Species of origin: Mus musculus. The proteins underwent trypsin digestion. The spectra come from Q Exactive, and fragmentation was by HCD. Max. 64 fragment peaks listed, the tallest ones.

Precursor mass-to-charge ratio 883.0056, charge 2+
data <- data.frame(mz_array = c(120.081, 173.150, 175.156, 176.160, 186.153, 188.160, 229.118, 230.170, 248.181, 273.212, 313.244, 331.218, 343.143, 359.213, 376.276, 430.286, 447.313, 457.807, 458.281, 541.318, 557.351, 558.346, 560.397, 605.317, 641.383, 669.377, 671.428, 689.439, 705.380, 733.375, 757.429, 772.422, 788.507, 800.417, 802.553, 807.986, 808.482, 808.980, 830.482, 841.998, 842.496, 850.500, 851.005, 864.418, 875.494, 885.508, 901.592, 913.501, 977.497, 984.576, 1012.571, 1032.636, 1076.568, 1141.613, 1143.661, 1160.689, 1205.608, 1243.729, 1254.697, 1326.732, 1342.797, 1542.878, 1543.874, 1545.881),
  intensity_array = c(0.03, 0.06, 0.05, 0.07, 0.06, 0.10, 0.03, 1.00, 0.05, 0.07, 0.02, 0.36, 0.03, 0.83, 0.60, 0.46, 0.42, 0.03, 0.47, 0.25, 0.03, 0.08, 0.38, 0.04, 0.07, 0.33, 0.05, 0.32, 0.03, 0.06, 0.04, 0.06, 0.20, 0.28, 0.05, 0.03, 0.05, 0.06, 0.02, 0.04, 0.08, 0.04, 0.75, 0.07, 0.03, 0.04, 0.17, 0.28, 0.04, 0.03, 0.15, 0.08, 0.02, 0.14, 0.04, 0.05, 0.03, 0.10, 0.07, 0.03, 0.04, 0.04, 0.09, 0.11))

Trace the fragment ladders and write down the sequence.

Since the precursor at m/z 883.0056 has charge 2+, its neutral mass is 1763.997 Da.

The y ions, taken from the C-terminus, build up from water plus a proton (19.018):
y1 376.276: +357.258 = K(+229.16)
y2 447.313: +71.037 = A
y3 560.397: +113.084 = L/I
y4 689.439: +129.042 = E
y5 788.507: +99.068 = V
y6 901.592: +113.085 = L/I
y7 1032.636: +131.044 = M
y8 1160.689: +128.053 = Q
Interval from the last y ion to the full peptide (MH+): 604.31 = an unread stretch

Take a proton (1.007) as the start and read the b series from the N-terminus:
b1 359.213: +358.206 = E with the terminal +229.16
b2 458.281: +99.068 = V
b3 605.317: +147.036 = M(+15.99)
b4 733.375: +128.058 = Q
b5 864.418: +131.043 = M
b6 977.497: +113.079 = L/I
b7 1076.568: +99.071 = V
b8 1205.608: +129.040 = E
Whole peptide (MH+, less water) minus the last b ion: 541.39 = an unread stretch

Record: peptide (tmt)-EVM(ox)QMLVELAK(tmt), matched; mass 1763.993 Da, calculated. Note that the steps do not separate L from I.

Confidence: 0.99
Labelled peaks: 376.276 (y1 +K(tmt)) | 447.313 (y2 +A) | 560.397 (y3 +L) | 689.439 (y4 +E) | 788.507 (y5 +V) | 901.592 (y6 +L) | 1032.636 (y7 +M) | 1160.689 (y8 +Q) | 359.213 (b1 +(tmt)-E) | 458.281 (b2 +V) | 605.317 (b3 +M(ox)) | 733.375 (b4 +Q) | 864.418 (b5 +M) | 977.497 (b6 +L) | 1076.568 (b7 +V) | 1205.608 (b8 +E) | 671.428 (y4-H2O) | 1143.661 (y8-NH3) | 1243.729 (y9-CH4SO) | 1342.797 (y10-CH4SO) | 541.318 (b3-CH4SO) | 669.377 (b4-CH4SO) | 800.417 (b5-CH4SO) | 913.501 (b6-CH4SO) | 1012.571 (b7-CH4SO) | 1141.613 (b8-CH4SO) | 1254.697 (b9-CH4SO) | 331.218 (a1) | 430.286 (a2) | 705.380 (a4) | 851.005 (p-CH4SO++) | 229.118 (int. VE) | 230.170 (cleaved tag)